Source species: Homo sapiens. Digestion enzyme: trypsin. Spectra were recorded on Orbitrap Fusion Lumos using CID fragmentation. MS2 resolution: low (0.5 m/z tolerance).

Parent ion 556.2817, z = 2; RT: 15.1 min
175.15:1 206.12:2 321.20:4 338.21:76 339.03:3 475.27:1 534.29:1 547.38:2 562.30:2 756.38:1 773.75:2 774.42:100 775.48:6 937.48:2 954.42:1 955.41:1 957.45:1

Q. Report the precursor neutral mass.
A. From (m/z − 1.00728) × 2 we get 1110.549 Da.

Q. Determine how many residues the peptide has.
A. Its length is 8 residues.

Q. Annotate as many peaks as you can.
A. 175.15 = y(1) +R; 338.21 = y(2) +Y; 475.27 = b(3) +(+229.16)-GTS; 562.30 = b(4) +S; 774.42 = b(6) +PD; 937.48 = b(7) +Y; 321.20 = y(2)-NH3; 756.38 = b(6)-H2O; 547.38 = prec-H2O^2; 775.48 = b(6)+i

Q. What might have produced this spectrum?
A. (+229.16)-GTSSPDYR
ID confidence: 0.99

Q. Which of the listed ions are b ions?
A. b3, b4, b6 and b7.

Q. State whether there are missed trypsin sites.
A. Zero missed sites.